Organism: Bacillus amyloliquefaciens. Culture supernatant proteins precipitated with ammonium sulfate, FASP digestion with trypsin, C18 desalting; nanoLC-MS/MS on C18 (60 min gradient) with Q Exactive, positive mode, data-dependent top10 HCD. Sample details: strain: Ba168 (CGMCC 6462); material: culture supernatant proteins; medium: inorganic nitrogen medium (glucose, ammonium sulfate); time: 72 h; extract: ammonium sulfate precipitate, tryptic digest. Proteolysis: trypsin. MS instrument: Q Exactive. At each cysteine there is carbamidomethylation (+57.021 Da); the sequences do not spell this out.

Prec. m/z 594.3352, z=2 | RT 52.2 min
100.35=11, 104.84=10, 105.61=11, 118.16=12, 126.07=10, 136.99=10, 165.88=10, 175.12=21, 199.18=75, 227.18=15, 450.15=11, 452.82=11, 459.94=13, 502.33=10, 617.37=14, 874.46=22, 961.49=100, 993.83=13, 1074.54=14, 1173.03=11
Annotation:
175.12: y1 +R
502.33: y4 +TLI
617.37: y5 +D
874.46: y8 +GAE
961.49: y9 +S
227.18: b2 +LL
199.18: a2
Best candidate: LLSGAEDTLIR
Est. probability: 99%
Chemical formula: C51H90N14O18
Calculated monoisotopic mass: 1186.6558 Da
Bond coverage: 5 of 10
Source protein: 6,7-dimethyl-8-ribityllumazine synthase (ribH, Q44681)
Location: 30-40
Protein's organism: Bacillus amyloliquefaciens
Observed mass: 1186.656 Da